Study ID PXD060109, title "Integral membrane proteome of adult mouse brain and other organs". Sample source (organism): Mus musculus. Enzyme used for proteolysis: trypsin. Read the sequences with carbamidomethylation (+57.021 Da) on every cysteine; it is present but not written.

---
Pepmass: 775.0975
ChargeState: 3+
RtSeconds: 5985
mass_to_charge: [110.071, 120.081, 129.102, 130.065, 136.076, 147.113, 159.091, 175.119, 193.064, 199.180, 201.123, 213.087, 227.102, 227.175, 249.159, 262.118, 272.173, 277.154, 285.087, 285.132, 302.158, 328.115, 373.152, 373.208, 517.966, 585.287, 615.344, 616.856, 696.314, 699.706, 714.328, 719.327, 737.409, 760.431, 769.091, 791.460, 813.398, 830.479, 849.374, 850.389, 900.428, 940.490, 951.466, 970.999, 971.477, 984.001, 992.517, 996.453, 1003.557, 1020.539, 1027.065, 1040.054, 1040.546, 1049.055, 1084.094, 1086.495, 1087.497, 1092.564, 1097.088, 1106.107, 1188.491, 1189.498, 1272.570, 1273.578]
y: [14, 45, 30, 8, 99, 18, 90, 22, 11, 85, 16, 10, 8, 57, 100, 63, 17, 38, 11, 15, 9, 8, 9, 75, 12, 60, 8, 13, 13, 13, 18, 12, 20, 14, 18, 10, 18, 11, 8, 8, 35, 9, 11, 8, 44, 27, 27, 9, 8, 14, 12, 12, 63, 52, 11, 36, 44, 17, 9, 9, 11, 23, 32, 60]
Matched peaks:
y_1+: 175.119
y_2+: 272.173
y_6+: 791.460
y_8+: 1020.539
y_10++: 616.856
y_16++: 992.517
y_17++: 1049.055
y_17+++: 699.706
b_2+: 227.175
y_15-NH3++: 940.490
y_16-NH3++: 984.001
y_17-H2O++: 1040.054
y_17-NH3++: 1040.546
y_18-NH3++: 1097.088
a_2+: 199.180
p-H2O+++: 769.091
Y immonium: 136.076
Rank 1: IILSTEDRYIVTQYSLRPR
Estimated probability: 90%
Mods: none | Formula: C104H171N29O31 | Theoretical neutral mass: 2322.2696 Da | Error: +0.5 ppm | Bonds covered: 7 of 18 | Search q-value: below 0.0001 | Species: Mus musculus | Precursor neutral mass: 2322.271 Da | Order not shown by the fragments: S4-Y9, I10-V11, T12-Q13, Y14-R17
Probable second peptide in the scan: YLWDASVEPDPEK, 2+, precursor 774.87. Ions: y_1+ 147.113, b_2+ 277.154, y_3+ 373.208, y_5+ 585.287, y_6+ 714.328, y_7+ 813.398, y_8+ 900.428, y_10+ 1086.495, y_11+ 1272.570, b_11+ 1273.578